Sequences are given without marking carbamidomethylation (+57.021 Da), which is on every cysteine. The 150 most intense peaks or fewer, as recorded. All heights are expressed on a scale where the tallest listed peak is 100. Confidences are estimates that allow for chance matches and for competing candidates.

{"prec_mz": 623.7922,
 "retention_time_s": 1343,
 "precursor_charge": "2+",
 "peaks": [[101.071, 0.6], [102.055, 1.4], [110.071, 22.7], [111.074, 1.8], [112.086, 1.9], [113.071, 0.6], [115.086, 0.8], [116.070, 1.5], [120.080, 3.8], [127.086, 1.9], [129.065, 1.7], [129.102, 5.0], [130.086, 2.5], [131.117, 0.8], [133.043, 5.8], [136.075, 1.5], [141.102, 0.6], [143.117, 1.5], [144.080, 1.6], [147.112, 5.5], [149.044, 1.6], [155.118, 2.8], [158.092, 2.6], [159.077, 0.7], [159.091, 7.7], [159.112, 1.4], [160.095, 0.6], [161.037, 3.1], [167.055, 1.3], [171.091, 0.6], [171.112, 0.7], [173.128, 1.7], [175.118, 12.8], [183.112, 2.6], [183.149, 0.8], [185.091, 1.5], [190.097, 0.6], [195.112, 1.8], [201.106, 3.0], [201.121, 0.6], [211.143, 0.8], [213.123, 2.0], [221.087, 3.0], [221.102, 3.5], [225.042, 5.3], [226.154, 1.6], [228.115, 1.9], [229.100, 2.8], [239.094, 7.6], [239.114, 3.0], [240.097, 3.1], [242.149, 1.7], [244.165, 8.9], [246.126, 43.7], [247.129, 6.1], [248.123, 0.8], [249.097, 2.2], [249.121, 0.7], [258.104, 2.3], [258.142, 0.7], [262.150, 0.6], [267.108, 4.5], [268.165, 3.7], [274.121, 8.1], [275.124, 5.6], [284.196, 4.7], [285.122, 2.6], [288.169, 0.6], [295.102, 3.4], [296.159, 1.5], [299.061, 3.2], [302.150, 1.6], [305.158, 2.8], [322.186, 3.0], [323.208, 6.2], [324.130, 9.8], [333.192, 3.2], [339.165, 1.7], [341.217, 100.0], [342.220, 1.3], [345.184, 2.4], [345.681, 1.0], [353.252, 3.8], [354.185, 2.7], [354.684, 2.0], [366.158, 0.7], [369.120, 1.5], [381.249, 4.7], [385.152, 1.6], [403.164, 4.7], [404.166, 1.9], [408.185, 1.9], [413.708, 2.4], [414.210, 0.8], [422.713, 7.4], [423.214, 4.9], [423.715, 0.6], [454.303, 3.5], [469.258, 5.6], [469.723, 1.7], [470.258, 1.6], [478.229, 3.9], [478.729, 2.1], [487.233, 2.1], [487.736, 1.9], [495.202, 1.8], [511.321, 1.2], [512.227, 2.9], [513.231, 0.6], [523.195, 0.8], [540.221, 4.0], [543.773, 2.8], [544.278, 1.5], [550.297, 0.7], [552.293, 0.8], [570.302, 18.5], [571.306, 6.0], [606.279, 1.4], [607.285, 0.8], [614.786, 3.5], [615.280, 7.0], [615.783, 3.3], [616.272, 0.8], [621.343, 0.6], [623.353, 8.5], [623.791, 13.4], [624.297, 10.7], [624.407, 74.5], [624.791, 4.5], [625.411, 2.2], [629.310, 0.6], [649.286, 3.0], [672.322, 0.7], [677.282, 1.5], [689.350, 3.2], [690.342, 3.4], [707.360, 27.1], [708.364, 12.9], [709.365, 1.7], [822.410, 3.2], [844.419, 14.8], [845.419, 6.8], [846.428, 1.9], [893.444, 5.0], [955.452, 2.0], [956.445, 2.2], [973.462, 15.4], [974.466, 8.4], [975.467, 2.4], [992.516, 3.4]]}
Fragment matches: 175.118 (y1 +R) | 322.186 (y2 +F) | 469.258 (y3 +F) | 570.302 (y4 +T) | 707.360 (y5 +H) | 354.185 (y5(2+)) | 844.419 (y6 +H) | 422.713 (y6(2+)) | 973.462 (y7 +E) | 487.233 (y7(2+)) | 543.773 (y8(2+) +I) | 274.121 (b2 +CI) | 403.164 (b3 +E) | 540.221 (b4 +H) | 677.282 (b5 +H) | 158.092 (y1-NH3) | 305.158 (y2-NH3) | 552.293 (y4-H2O) | 689.350 (y5-H2O) | 413.708 (y6-H2O(2+)) | 955.452 (y7-H2O) | 478.229 (y7-H2O(2+)) | 385.152 (b3-H2O) | 133.043 (a1) | 246.126 (a2) | 512.227 (a4) | 649.286 (a5) | 614.786 (prec-H2O(2+)) | 615.280 (prec-NH3(2+)) | 623.791 (prec(2+)) | 221.102 (int(HT-H2O)) | 239.114 (int(HT)) | 247.129 (int(HH-CO)) | 249.097 (int(EH-H2O)) | 249.121 (int(TF)) | 267.108 (int(EH)) | 275.124 (int(HH)) | 404.166 (int(EHH)) | 102.055 (imm E) | 110.071 (imm H) | 112.086 (imm R-NH3) | 120.080 (imm F) | 111.074 (imm H isotope) | 354.684 (y5(2+) isotope) | 414.210 (y6-H2O(2+) isotope) | 423.214 (y6(2+) isotope) | 423.715 (y6(2+) 2nd isotope) | 470.258 (y3 isotope) | 478.729 (y7-H2O(2+) isotope) | 487.736 (y7(2+) isotope) | 513.231 (a4 isotope) | 544.278 (y8(2+) isotope) | 571.306 (y4 isotope) | 615.783 (prec-NH3(2+) isotope) | 624.297 (prec(2+) isotope) | 708.364 (y5 isotope) | 709.365 (y5 2nd isotope) | 845.419 (y6 isotope) | 846.428 (y6 2nd isotope) | 974.466 (y7 isotope) | 975.467 (y7 2nd isotope)
Candidate peptides: {"CIEHHTFFR": "firm"}
Modified residues: only the fixed ones; Formula: C56H79N17O14S; Mass error: -1.2 ppm; Backbone bonds with an ion: 8 of 8; Protein: Band 4.1-like protein 1 (EPB41L1, Q9H4G0)

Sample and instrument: The sample material stems from Homo sapiens. Sample conditions: run type: fraction series; strain: MHCC97H; material: cells; health: hepatocellular carcinoma; method: Q Exactive, data-dependent LC-MS/MS. The fragments were produced by HCD.